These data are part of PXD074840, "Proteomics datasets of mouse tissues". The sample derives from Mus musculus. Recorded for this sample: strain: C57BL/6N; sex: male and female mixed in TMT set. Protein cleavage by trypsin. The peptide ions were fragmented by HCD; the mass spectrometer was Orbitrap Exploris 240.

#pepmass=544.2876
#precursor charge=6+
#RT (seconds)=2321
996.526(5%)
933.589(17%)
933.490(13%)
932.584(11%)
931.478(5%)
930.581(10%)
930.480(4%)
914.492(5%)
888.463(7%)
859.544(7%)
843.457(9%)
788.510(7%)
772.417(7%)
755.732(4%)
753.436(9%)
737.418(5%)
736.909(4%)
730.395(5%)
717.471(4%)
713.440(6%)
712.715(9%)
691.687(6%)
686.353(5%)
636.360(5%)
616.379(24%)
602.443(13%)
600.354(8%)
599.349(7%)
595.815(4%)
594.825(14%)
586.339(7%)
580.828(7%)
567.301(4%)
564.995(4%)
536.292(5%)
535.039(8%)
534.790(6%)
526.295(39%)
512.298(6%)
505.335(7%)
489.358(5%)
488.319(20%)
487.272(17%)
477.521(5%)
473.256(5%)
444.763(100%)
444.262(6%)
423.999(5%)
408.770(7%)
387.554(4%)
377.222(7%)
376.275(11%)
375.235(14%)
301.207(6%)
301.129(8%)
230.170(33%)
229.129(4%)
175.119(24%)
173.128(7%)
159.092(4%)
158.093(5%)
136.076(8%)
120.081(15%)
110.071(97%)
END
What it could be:
#1 (tmt)-ADK(tmt)DYHFK(tmt)VDNDENEHQLSLR, probability 0.99
Modified residues: a TMT 6/10/11-plex tag on the N-terminus, a TMT 6/10/11-plex tag on K3 and a TMT 6/10/11-plex tag on K8
Calculated monoisotopic mass: 3259.6830 Da
Error: -0.3 ppm
Intensity explained: 63%
From protein: Nucleophosmin (Npm1, Q61937)
Taxon: Mus musculus
Measured neutral mass: 3259.682 Da
Ion assignments:
mz,ion
175.12,y1
375.24,y3
488.32,y4
616.38,y5
753.44,y6
377.22,y6(2+)
996.53,y8
691.69,y15(3+)
301.21,b1
444.76,b4(2+)
526.30,b5(2+)
594.83,b6(2+)
565.00,b8(3+)
636.36,b10(3+)
712.72,b12(3+)
755.73,b13(3+)
158.09,y1-NH3
599.35,y5-NH3
301.13,int(YH)
505.34,int(FK(tmt))
110.07,immonium H
120.08,immonium F
136.08,immonium Y
230.17,whole tag